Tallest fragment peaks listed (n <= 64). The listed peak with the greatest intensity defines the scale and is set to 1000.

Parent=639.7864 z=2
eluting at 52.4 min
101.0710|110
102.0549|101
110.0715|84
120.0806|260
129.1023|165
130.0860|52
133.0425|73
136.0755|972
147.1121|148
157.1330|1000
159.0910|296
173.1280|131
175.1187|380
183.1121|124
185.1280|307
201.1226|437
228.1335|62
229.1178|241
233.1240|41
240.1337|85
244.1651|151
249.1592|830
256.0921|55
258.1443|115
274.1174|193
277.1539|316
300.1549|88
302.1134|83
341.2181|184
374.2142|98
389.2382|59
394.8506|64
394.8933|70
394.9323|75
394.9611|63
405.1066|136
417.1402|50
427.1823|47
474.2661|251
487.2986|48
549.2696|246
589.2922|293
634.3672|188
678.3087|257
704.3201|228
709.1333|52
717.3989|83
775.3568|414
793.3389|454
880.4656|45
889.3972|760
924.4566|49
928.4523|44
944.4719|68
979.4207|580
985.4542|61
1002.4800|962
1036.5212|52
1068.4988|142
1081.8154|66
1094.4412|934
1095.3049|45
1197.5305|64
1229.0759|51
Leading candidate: ALDWDEC[Carbamidomethyl]LEK
Confidence: 99%
PTMs: carbamidomethylation on C7; Formula: C55H83N13O20S; Theoretical neutral mass: 1277.5598 Da; Matched intensity: 36%; Bonds covered: 7 of 9; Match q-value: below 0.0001; Protein: Putative eukaryotic translation initiation factor 4e (G4VCF5); Position in protein: 40-49; Measured neutral mass: 1277.558 Da
What each peak is:
147.1121 → y1
389.2382 → y3
549.2696 → y4
678.3087 → y5
793.3389 → y6
979.4207 → y7
1094.4412 → y8
185.1280 → b2
300.1549 → b3
129.1023 → y1-H2O
130.0860 → y1-NH3
258.1443 → y2-H2O
157.1330 → a2
405.1066 → int(DEC[Carbamidomethyl])
417.1402 → int(DWD)
102.0549 → imm. E
133.0425 → imm. C(cam)
159.0910 → imm. W
Probable second peptide in the scan: YLLNADDLADR/2 at m/z 639.82, with y1 175.1187, b2 277.1539, y4 474.2661, y5 589.2922, y6 704.3201, y7 775.3568, y8 889.3972, y9 1002.4800

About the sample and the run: Taxon: Schistosoma mansoni. Experimental condition: material: esophageal fragment of adult worm; time: adult, 45 days after mouse infection. Cleaved with trypsin. Data were collected on Q Exactive HF.